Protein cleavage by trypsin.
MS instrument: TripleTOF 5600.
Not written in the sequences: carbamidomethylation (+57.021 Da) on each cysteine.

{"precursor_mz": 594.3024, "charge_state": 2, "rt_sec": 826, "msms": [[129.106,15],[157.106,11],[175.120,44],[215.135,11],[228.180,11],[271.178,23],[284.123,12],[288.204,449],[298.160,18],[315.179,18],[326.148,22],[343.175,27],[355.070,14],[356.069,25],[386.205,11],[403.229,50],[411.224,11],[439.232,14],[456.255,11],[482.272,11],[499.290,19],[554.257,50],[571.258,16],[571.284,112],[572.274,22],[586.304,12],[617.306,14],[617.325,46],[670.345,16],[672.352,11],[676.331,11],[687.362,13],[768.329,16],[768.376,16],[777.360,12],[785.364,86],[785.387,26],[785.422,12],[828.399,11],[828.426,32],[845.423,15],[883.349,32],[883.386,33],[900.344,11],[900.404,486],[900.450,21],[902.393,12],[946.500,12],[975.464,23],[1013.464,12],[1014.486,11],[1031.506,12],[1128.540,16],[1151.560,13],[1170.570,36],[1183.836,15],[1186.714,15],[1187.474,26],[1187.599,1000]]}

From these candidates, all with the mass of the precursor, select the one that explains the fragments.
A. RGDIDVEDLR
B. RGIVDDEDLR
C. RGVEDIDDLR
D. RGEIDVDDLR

D fits best. How many b and y ions does each candidate match? 6 for A, 6 for B, 7 for C and 12 for D.

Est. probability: 99%
Interpreted peaks:
y1 175.120
y2-17 271.178
y2 288.204
a3 315.179
b3-17 326.148
b3 343.175
y3-17 386.205
y3 403.229
b4-17 439.232
b4 456.255
b5-17 554.257
b5 571.284
y5 617.325
b6 670.345
b7 785.387
y7-17 828.399
y7 845.423
b8-17 883.386
b8 900.404
y9-17 1014.486
y9 1031.506
prec 1187.599